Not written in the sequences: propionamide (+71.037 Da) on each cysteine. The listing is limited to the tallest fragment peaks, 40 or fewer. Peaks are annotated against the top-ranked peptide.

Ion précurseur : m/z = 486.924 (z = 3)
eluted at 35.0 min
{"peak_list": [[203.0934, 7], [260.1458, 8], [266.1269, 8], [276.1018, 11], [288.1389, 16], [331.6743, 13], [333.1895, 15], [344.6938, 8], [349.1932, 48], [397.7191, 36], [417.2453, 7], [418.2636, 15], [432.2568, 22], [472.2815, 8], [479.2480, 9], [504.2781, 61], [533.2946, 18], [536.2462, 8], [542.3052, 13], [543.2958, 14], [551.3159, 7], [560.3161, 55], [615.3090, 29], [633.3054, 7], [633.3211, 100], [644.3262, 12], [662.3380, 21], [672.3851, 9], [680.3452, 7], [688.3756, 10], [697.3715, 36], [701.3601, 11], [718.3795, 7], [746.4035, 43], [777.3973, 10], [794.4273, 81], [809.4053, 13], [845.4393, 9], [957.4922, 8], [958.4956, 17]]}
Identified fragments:
333.1895,y3
432.2568,y4
560.3161,y5
697.3715,y6
349.1932,y6 2+
794.4273,y7
397.7191,y7 2+
957.4922,y8
479.2480,y8 2+
276.1018,b2
542.3052,y5-H2O
543.2958,y5-NH3
680.3452,y6-NH3
777.3973,y7-NH3
260.1458,int(CL-CO)
266.1269,int(HQ)
288.1389,int(CL)
Leading candidate: TCLLYPHQVSAR
Posterior probability: 99%
Modifications: only the fixed ones; Calculated monoisotopic mass: 1457.7449 Da; Organism: Homo sapiens; Peptide ends: one end was not made by the enzyme

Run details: The analysed material came from Homo sapiens. Recorded for this sample: material: cerebral cortex; clinical group: chronic traumatic encephalopathy; extract: sarkosyl-insoluble fraction. Proteins were digested with trypsin. Measured on timsTOF Pro.